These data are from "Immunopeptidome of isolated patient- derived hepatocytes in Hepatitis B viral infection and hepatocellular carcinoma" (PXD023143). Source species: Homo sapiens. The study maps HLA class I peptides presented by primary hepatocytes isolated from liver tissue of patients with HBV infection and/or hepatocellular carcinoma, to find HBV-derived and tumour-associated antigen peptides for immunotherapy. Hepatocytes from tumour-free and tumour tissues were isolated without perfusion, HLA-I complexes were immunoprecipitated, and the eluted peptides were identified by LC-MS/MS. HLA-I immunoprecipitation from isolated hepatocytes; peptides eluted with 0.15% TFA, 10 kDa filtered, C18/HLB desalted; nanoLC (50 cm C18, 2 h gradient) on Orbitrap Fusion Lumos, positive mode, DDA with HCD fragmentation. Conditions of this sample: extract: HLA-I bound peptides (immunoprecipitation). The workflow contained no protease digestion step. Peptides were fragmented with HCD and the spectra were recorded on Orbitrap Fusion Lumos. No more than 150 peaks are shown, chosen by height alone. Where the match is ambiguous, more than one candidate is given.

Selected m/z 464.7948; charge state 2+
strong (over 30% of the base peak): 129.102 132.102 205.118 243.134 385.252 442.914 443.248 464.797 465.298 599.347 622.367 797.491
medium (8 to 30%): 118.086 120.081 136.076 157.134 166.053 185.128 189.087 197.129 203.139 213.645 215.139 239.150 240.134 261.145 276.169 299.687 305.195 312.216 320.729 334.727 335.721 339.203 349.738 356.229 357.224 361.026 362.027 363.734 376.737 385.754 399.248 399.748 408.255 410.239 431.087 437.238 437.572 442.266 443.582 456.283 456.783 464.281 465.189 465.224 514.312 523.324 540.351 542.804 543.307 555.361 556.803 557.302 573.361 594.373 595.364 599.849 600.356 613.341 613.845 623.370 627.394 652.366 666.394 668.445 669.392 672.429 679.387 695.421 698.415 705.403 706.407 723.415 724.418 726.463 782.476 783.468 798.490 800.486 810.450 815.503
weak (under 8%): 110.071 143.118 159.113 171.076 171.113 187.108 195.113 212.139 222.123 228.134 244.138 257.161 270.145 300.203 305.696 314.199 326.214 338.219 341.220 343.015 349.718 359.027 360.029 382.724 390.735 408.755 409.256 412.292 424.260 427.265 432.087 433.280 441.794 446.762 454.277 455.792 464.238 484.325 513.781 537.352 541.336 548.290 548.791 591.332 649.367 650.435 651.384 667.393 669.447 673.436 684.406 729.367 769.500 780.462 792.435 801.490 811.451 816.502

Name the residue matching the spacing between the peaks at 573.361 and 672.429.
gap=99.068; residue=valine (V); residue mass=99.068

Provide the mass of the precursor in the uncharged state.
Applying (m/z − 1.00728) × 2 yields 927.575 Da.

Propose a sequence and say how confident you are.
  KQVKALEI [almost certain, 99%]

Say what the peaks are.
* 132.102 = y1
* 239.150 = b2-H2O
* 240.134 = b2-NH3
* 243.134 = y2-H2O
* 244.138 = y2-H2O 13C
* 257.161 = b2
* 261.145 = y2
* 326.214 = b6-NH3++
* 334.727 = b6++
* 338.219 = b3-H2O
* 339.203 = b3-NH3
* 356.229 = b3
* 390.735 = b7-NH3++
* 399.248 = b7++
* 399.748 = b7++ 13C
* 412.292 = internal-VKAL
* 427.265 = internal-QVKA
* 442.266 = internal-KALE
* 455.792 = prec-H2O++
* 456.283 = prec-NH3++
* 456.783 = prec-NH3++ 13C
* 464.797 = prec++
* 465.298 = prec++ 13C
* 484.325 = b4
* 537.352 = b5-H2O
* 555.361 = b5
* 573.361 = y5
* 650.435 = b6-H2O
* 668.445 = b6
* 669.447 = b6 13C
* 672.429 = y6
* 673.436 = y6 13C
* 780.462 = b7-NH3
* 782.476 = y7-H2O
* 783.468 = y7-NH3
* 797.491 = b7
* 798.490 = b7 13C
* 800.486 = y7
* 801.490 = y7 13C

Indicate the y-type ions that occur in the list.
y1, y2, y5, y6 and y7.

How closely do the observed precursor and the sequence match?
The theoretical value, m/z 464.7949, yields a relative error of -0.3 ppm.

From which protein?
A-kinase anchor protein 9 (AKAP9, Q99996), residues 2021 to 2028.

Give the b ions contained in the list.
b2, b3, b4, b5, b6 and b7.